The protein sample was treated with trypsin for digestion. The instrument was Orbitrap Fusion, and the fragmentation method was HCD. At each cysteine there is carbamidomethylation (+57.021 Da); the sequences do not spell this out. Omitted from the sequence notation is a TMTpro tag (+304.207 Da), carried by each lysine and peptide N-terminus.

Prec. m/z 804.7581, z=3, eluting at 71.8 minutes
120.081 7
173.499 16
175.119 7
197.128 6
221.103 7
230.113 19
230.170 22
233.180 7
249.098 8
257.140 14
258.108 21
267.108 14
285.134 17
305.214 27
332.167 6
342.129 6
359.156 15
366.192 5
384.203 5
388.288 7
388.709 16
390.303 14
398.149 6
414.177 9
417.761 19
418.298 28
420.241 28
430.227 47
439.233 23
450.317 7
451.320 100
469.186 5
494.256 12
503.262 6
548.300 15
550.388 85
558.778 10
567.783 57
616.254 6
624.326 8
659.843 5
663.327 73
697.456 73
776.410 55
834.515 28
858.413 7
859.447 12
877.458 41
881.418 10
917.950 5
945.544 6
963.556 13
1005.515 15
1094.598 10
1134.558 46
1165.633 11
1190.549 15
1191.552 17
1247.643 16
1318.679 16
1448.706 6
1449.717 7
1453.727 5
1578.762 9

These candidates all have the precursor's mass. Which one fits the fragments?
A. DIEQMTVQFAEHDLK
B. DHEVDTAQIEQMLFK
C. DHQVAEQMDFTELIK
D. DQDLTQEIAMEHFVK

D fits best. The number of matched b and y ions is 3 for A, 2 for B, 2 for C and 20 for D.

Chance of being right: 0.99
What each peak is: [(451.320, "y1"), (550.388, "y2"), (663.327, "b3"), (697.456, "y3"), (776.410, "b4"), (1134.558, "b7"), (877.458, "b5"), (420.241, "b1"), (834.515, "y4"), (305.214, "cleaved tag"), (258.108, "internal QE"), (230.113, "internal TQ"), (417.761, "y4²⁺"), (285.134, "internal HF"), (1318.679, "b9"), (1247.643, "b8"), (359.156, "internal TQE"), (548.300, "b2"), (1005.515, "b6"), (267.108, "internal EH"), (257.140, "internal HF-CO"), (963.556, "y5"), (859.447, "b5-H2O"), (1165.633, "y7"), (1094.598, "y6"), (1578.762, "b11"), (414.177, "internal EHF"), (249.098, "internal EH-H2O"), (1449.717, "b10"), (858.413, "b12²⁺"), (120.081, "F immonium"), (398.149, "internal MEH"), (945.544, "y5-H2O"), (384.203, "internal HFV"), (469.186, "internal AMEH")]